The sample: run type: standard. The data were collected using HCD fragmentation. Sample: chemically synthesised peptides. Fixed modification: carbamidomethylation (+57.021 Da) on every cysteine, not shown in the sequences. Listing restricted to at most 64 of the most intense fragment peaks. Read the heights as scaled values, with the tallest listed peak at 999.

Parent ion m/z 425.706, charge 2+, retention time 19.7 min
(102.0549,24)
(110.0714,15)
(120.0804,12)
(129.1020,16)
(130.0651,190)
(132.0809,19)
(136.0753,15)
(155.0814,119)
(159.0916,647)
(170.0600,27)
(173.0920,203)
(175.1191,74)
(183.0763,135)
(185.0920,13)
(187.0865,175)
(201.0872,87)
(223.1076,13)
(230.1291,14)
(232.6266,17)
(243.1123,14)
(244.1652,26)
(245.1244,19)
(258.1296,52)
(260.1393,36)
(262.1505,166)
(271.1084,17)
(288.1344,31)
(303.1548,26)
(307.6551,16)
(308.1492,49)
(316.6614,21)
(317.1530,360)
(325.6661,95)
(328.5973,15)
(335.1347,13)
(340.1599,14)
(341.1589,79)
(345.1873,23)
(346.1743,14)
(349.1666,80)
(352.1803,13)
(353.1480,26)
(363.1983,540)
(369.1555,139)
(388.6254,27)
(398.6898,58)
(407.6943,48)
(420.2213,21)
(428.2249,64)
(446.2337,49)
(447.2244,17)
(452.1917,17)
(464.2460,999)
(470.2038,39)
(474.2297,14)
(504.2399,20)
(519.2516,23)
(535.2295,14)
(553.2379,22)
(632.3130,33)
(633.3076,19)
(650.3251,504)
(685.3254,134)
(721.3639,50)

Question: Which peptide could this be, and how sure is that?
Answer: EAWTTSR [99%]

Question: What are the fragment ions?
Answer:
102.0549 → a1
159.0916 → W immonium
173.0920 → a2
175.1191 → y1
183.0763 → b2-H2O
201.0872 → b2
232.6266 → y4++
245.1244 → y2-NH3
260.1393 → int WT-CO
262.1505 → y2
288.1344 → int WT
316.6614 → y5-H2O++
317.1530 → y5-NH3++
325.6661 → y5++
345.1873 → y3-H2O
346.1743 → y3-NH3
352.1803 → y6-H2O++
363.1983 → y3
369.1555 → b3-H2O
446.2337 → y4-H2O
447.2244 → y4-NH3
464.2460 → y4
470.2038 → b4-H2O
632.3130 → y5-H2O
650.3251 → y5
721.3639 → y6

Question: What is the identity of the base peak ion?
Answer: That's y4 at m/z 464.2460, in other words the last 4 residues (TTSR), charge 1+.

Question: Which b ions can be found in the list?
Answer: b2.

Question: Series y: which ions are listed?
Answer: y1, y2, y3, y4, y5 and y6.